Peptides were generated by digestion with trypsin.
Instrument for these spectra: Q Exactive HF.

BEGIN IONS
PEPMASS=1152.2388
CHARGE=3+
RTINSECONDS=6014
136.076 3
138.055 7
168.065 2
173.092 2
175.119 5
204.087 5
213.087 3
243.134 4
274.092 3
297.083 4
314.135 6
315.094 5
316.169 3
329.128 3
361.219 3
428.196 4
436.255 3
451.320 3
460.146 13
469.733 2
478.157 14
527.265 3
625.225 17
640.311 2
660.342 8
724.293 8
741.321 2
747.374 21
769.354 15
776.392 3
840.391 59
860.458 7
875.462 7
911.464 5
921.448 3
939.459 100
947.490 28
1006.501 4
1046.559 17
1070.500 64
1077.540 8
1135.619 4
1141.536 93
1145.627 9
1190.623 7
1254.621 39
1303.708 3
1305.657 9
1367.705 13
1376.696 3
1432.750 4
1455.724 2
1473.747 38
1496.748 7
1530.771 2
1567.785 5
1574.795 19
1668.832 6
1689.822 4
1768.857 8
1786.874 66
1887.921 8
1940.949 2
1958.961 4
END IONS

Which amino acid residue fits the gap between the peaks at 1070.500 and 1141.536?
Difference 71.036, in line with alanine (A) (residue mass 71.037).

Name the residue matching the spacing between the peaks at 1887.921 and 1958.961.
The difference is 71.040, which corresponds to alanine (A), residue mass 71.037.

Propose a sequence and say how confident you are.
#1 [TMTpro]-MGM[Oxidation]EAVMALLEATPDTPAC[Carbamidomethyl]VVSLSGNQSVR 95%

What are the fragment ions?
173.092 = int(AT), 175.119 = y1, 213.087 = int(PD), 243.134 = int(LE), 314.135 = int(TPD), 316.169 = int(MAL), 329.128 = int(PAC[Carbamidomethyl]), 361.219 = y3, 428.196 = int(PAC[Carbamidomethyl]V), 436.255 = b1, 527.265 = int(PAC[Carbamidomethyl]VV), 640.311 = b3, 660.342 = y6, 747.374 = y7, 769.354 = b4, 776.392 = b5-CH4SO, 840.391 = b5, 860.458 = y8, 875.462 = b6-CH4SO, 911.464 = a6, 921.448 = b6-H2O, 939.459 = b6, 947.490 = y9, 1006.501 = b7-CH4SO, 1046.559 = y10, 1070.500 = b7, 1077.540 = b8-CH4SO, 1141.536 = b8, 1145.627 = y11, 1190.623 = b9-CH4SO, 1254.621 = b9, 1303.708 = b10-CH4SO, 1305.657 = y12, 1367.705 = b10, 1376.696 = y13, 1432.750 = b11-CH4SO, 1455.724 = y14-H2O, 1473.747 = y14, 1496.748 = b11, 1567.785 = b12, 1574.795 = y15, 1668.832 = b13, 1689.822 = y16, 1768.857 = y17-H2O, 1786.874 = y17, 1887.921 = y18, 1940.949 = y19-H2O, 1958.961 = y19